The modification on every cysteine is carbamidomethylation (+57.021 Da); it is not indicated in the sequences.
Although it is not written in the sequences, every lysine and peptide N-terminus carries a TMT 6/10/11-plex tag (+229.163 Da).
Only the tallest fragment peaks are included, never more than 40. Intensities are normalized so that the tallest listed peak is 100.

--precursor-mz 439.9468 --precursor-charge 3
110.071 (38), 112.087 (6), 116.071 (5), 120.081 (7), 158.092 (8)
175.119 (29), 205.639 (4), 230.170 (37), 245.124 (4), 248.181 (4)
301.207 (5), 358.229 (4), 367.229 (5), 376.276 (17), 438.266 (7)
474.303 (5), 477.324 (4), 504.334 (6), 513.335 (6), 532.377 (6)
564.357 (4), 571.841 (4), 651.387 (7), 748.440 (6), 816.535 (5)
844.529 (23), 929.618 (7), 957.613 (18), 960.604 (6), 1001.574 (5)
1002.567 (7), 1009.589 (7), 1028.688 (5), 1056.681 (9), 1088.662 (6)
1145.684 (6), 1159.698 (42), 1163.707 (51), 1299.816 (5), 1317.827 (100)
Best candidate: QKELVSR, 98%
Modifications: only the fixed ones
Elemental formula: C52[13C]8H106N14[15N]2O16
Theoretical neutral mass: 1316.8182 Da
Intensity explained: 50%
Backbone bonds with an ion: 5 of 6
Taxon: Homo sapiens
Measured neutral mass: 1316.819 Da
Order not fixed by the main ion series: K2-E3
Fragment ions:
- 112.087: imm R-NH3
- 158.092: y1-NH3
- 175.119: y1
- 230.170: cleaved tag
- 245.124: y2-NH3
- 358.229: b1
- 474.303: y4
- 816.535: a3
- 844.529: b3
- 929.618: a4
- 957.613: b4
- 960.604: y6
- 1028.688: a5
- 1056.681: b5
- 1317.827: prec

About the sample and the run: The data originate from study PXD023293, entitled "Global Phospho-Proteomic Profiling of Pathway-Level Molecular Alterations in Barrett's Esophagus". The sample under study is from Homo sapiens. Conditions of this sample: material: esophageal biopsy; multiplexed: Barrett's esophagus, paired adjacent normal and non-Barrett's control biopsies. The digest was prepared with trypsin. For these measurements the instrument was Q Exactive HF-X. Where isotope peaks gave a fragment's charge, it was converted to its singly charged m/z.